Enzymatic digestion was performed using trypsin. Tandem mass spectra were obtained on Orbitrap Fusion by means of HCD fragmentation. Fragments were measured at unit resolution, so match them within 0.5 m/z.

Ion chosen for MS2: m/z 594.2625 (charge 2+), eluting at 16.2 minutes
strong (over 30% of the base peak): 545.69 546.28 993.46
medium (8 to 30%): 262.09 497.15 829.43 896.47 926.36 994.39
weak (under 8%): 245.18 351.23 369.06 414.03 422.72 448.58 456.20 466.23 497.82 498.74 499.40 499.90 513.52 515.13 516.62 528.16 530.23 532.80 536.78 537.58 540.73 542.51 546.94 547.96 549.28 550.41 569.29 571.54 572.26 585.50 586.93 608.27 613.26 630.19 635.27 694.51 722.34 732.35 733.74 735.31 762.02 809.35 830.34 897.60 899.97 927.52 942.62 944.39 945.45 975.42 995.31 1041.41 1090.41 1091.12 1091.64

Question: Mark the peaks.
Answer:
y2 262.09
y7 635.27
y8 722.34
y9 809.35
y10 896.47
y11 993.46
y11^2+ 497.15
y12 1090.41
y12^2+ 545.69
b11 926.36
b12 1041.41
y11-18 975.42
y10 isotope 897.60
b11 isotope 927.52
y11 isotope 994.39

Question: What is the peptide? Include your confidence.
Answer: PPPSSSGSGGDDK, 99%